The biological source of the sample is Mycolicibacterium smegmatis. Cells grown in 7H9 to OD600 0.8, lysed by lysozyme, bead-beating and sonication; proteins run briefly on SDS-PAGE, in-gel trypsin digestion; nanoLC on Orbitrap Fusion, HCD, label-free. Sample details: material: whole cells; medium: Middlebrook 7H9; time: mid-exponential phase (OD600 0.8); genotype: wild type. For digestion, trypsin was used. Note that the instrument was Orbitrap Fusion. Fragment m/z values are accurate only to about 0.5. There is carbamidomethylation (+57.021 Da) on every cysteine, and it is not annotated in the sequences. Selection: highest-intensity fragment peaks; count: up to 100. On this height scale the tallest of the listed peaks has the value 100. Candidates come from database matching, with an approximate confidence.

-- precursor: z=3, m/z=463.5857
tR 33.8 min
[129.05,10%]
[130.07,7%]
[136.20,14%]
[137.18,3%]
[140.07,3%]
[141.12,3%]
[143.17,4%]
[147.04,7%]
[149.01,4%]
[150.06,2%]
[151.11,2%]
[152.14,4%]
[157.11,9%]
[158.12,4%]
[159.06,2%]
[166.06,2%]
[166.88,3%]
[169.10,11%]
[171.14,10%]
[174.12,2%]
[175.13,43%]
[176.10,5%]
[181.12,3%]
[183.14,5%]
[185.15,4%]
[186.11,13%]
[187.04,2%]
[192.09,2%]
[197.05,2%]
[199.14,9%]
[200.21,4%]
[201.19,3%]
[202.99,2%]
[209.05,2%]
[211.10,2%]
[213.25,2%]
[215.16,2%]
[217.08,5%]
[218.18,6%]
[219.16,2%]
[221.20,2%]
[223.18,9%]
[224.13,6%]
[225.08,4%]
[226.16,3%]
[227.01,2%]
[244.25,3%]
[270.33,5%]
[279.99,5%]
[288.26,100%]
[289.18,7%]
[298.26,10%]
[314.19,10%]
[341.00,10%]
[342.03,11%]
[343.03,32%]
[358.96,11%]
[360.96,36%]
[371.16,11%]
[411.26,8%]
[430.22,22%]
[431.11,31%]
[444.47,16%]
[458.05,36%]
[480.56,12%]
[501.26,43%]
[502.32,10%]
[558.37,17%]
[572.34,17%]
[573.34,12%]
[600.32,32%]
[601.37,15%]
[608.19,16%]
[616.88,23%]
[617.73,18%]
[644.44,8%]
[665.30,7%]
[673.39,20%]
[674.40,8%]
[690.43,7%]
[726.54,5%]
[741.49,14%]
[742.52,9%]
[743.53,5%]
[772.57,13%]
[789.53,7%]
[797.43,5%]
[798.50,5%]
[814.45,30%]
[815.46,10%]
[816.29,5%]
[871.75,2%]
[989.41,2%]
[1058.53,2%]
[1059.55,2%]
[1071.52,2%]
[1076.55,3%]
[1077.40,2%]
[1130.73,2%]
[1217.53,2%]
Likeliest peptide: RSGEAVVDMLRR [confident]
Chemical formula: C56H101N21O18S
Mass error: -0.1 ppm
Share of listed intensity explained: 46%
Bond coverage: 11 of 11
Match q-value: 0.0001
Protein match: Dihydroxy-acid dehydratase (ilvD, I7FCR6)
Organism: Mycolicibacterium smegmatis
Measured neutral mass: 1387.735 Da
Order taken from the database: none
Peak annotations:
- 175.13: y1
- 444.47: y3
- 288.26: y4^2
- 690.43: y5
- 789.53: y6
- 480.56: y8^2
- 616.88: y11^2
- 244.25: b2
- 151.11: b3^2
- 430.22: b4
- 501.26: b5
- 600.32: b6
- 814.45: b8
- 1058.53: b10
- 157.11: y1-18
- 314.19: y2-17
- 558.37: y4-17
- 673.39: y5-17
- 797.43: b8-17
- 129.05: a1
- 502.32: b5 iso1
- 601.37: b6 iso1
- 674.40: y5-17 iso1
- 815.46: b8 iso1
- 1059.55: b10 iso1